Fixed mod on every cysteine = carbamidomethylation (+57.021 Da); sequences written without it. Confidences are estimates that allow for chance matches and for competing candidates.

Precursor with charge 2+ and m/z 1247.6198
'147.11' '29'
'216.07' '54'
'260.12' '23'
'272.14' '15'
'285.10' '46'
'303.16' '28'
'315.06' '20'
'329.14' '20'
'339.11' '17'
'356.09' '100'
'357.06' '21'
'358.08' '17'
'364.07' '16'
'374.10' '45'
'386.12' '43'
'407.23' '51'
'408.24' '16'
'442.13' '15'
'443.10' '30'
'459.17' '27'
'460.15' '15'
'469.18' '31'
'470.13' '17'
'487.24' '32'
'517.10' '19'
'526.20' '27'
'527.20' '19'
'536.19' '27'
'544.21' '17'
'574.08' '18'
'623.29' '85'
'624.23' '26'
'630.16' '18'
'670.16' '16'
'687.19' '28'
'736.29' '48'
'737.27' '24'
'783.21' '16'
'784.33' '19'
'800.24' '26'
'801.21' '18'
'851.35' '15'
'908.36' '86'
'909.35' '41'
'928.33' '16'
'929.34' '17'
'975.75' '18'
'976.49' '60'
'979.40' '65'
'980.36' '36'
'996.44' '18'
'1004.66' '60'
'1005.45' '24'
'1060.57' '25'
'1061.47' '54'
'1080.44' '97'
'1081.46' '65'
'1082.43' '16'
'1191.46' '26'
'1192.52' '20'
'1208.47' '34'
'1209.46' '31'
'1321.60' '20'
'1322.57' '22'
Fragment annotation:
147.11  y1 +K
260.12  y2 +I
407.23  y3 +F
536.19  y4 +E
623.29  y5 +S
736.29  y6 +I
851.35  y7 +D
908.36  y8 +G
979.40  y9 +A
1080.44  y10 +T
1208.47  y11 +Q
1321.60  y12 +L
1004.66  y18++
1061.47  y19++ +L
216.07  b2 +SQ
303.16  b3 +S
374.10  b4 +A
487.24  b5 +L
544.21  b6 +G
929.34  b9 +PCQ
1060.57  b10 +M
1191.46  y11-NH3
285.10  b3-H2O
356.09  b4-H2O
469.18  b5-H2O
526.20  b6-H2O
783.21  b8-H2O
784.33  b8-NH3
459.17  a5
408.24  y3 iso1
737.27  y6 iso1
909.35  y8 iso1
980.36  y9 iso1
1081.46  y10 iso1
1192.52  y11-NH3 iso1
1209.46  y11 iso1
First choice: SQSALGPCQMLLQTAGDISEFIK, 99%
Mods: only the fixed ones | Mass error: +0.3 ppm | Matched intensity: 70% | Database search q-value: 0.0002 | From protein: Integrator complex subunit 4 (IntS4, Q9W3E1) | Location: 792-814 | Taxon: Drosophila melanogaster | Precursor neutral mass: 2493.225 Da | Residues the ladder does not order: S1-Q2, P7-Q9

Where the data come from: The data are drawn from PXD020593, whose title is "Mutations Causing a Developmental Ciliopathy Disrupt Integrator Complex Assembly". Species in the dataset: Drosophila melanogaster and Homo sapiens. Proteins were cut into peptides with trypsin. The mass spectrometer was Orbitrap Fusion. Fragment m/z values are accurate only to about 0.5.